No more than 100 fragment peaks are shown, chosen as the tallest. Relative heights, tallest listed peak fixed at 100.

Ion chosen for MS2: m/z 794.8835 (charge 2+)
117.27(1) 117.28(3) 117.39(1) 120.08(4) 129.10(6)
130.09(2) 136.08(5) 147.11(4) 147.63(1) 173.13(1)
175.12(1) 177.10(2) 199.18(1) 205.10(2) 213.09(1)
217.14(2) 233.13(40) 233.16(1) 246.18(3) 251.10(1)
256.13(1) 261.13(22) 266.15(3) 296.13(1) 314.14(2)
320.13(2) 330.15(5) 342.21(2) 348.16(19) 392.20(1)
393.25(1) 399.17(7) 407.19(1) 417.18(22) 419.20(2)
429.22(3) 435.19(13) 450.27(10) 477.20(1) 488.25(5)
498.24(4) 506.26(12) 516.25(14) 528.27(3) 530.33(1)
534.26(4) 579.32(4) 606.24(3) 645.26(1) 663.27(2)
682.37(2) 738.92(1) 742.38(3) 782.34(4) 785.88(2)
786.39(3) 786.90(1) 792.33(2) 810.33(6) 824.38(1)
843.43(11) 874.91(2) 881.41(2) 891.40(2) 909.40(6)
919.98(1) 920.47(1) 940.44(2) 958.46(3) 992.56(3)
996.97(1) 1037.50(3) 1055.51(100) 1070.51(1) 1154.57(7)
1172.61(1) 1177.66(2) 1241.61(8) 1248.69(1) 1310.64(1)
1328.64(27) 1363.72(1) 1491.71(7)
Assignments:
147.11: y(1)
246.18: y(2)
393.25: y(3)
450.27: y(4)
579.32: y(5)
742.38: y(6)
843.43: y(7)
958.46: y(8)
1055.51: y(9)
1154.57: y(10)
1241.61: y(11)
1328.64: y(12)
1491.71: y(13)
261.13: b(2)
348.16: b(3)
435.19: b(4)
534.26: b(5)
129.10: y(1)-H2O
130.09: y(1)-NH3
940.44: y(8)-H2O
1037.50: y(9)-H2O
1310.64: y(12)-H2O
330.15: b(3)-H2O
417.18: b(4)-H2O
516.25: b(5)-H2O
233.13: a(2)
407.19: a(4)
506.26: a(5)
785.88: p-H2O++
177.10: internal-GF-CO
205.10: internal-GF
213.09: internal-PD
251.10: internal-YS
296.13: internal-PDT-H2O
314.14: internal-PDT
477.20: internal-PDTY
663.27: internal-PDTYEG
120.08: F immonium
136.08: Y immonium
Assignment: PYSSVPDTYEGFVK
Conf.: 99%
Also possible: -
Modified residues: none
Formula: C74H105N15O24
Theoretical neutral mass: 1587.7457 Da
Matched intensity: 80%
Bonds covered: 13 of 13
From protein: Chemotaxis receptor methyltransferase CheR, N-terminal (DEACI_4018, A0A8S0Y4S7)
Position in protein: 10-23
Precursor neutral mass: 1587.752 Da
Peptide ends: one end was not made by the enzyme

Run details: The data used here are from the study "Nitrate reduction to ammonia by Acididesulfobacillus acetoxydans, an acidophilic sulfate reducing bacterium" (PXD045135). The material is from Acididesulfobacillus acetoxydans. Recorded for this sample: strain: DSM 29876; material: cells; medium: anoxic basal medium with glycerol and yeast extract; time: mid-exponential phase; treatment: nitrate as electron acceptor (20 mM nitrate). The digesting enzyme was trypsin. Data were collected with HCD fragmentation on Orbitrap Exploris 480.